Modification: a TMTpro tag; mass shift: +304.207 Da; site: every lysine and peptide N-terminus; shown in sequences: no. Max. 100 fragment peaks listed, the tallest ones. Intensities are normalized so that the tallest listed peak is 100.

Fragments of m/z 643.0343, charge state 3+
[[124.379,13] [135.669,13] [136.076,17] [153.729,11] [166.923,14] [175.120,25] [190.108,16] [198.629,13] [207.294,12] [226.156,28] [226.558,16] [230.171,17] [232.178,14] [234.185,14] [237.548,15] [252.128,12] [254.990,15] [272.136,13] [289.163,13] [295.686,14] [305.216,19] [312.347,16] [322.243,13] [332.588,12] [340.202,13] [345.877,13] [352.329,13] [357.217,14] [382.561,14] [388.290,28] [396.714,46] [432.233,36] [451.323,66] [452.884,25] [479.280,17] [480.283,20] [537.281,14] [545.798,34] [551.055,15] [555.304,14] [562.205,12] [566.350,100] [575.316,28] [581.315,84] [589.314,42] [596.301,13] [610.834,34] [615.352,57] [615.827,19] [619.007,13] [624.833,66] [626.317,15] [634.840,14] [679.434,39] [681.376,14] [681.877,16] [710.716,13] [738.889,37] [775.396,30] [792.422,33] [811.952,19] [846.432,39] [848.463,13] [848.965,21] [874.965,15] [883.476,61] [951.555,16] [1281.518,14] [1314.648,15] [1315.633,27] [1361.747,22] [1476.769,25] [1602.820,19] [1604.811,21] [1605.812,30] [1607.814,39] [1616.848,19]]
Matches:
* ERSDALNSAIDK (prob. 0.98)
Molecular formula: C69[13C]14H141N19[15N]4O28 | Monoisotopic mass: 1926.0667 Da | Error: +7.4 ppm | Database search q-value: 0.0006 | Species: Mus musculus | Neutral mass: 1926.081 Da
Ion assignments: 451.323 = y1 +K; 566.350 = y2 +D; 679.434 = y3 +I; 951.555 = y6 +NSA; 295.686 = b2 2+ +ER; 792.422 = b4 +SD; 396.714 = b4 2+; 432.233 = b5 2+ +A; 545.798 = b7 2+ +LN; 589.314 = b8 2+ +S; 624.833 = b9 2+ +A; 1361.747 = b10 +I; 681.376 = b10 2+; 1476.769 = b11 +D; 738.889 = b11 2+; 775.396 = b4-NH3; 846.432 = b5-NH3; 537.281 = b7-NH3 2+; 615.827 = b9-H2O 2+; 305.216 = whole tag; 681.877 = b10 2+ isotope

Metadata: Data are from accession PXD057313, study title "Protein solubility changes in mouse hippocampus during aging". Taxon: Mus musculus. Proteolytic enzyme: trypsin. Instrument and fragmentation method: Orbitrap Exploris 480, HCD.